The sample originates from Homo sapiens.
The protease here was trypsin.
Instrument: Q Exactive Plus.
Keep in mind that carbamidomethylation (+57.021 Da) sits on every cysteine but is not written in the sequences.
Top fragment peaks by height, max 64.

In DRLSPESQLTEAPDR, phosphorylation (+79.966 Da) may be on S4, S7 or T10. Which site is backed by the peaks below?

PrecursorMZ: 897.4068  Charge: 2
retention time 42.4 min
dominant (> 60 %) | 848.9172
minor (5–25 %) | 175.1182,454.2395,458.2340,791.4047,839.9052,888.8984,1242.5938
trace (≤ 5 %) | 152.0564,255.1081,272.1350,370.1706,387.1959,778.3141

The modification is on S4: DRLS(ph)PESQLTEAPDR. Fits S4, not S7: b6 at 778.3141 and y11 at 1242.5938. Fits S4, not T10: b6 at 778.3141 and y11 at 1242.5938.

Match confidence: secure
Marked peaks: 175.1182 = y1 | 387.1959 = y3 | 458.2340 = y4 | 1242.5938 = y11 | 839.9052 = y14(2+) | 272.1350 = b2 | 778.3141 = b6 | 370.1706 = y3-NH3 | 255.1081 = b2-NH3 | 454.2395 = b4-H3PO4 | 888.8984 = prec-NH3(2+)